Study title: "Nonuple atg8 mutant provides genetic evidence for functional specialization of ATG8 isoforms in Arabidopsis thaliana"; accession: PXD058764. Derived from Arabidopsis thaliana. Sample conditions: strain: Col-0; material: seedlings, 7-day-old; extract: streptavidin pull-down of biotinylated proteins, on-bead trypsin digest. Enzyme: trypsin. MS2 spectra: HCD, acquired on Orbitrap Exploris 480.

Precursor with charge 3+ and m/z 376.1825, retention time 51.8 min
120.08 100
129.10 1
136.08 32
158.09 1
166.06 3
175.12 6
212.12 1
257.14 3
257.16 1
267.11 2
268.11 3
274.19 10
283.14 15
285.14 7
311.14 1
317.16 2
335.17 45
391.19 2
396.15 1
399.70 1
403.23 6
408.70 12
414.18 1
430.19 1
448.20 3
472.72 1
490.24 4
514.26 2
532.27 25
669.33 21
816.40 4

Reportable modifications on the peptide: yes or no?
Nope.

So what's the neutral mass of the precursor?
The calculation (m/z − 1.00728) × 3 returns 1125.526 Da.

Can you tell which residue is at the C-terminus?
Arginine, written R.

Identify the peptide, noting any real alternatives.
FYFHEEVR
Conf.: confident, 99%

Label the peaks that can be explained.
m/z 120.08: imm F
m/z 136.08: imm Y
m/z 158.09: y1-NH3
m/z 175.12: y1
m/z 257.14: internal FH-CO
m/z 257.16: y2-NH3
m/z 267.11: internal HE
m/z 274.19: y2
m/z 283.14: a2
m/z 285.14: internal FH
m/z 311.14: b2
m/z 335.17: y5++
m/z 396.15: internal HEE
m/z 399.70: y6-H2O++
m/z 403.23: y3
m/z 408.70: y6++
m/z 414.18: internal FHE
m/z 448.20: internal YFH
m/z 490.24: y7++
m/z 514.26: y4-H2O
m/z 532.27: y4
m/z 669.33: y5
m/z 816.40: y6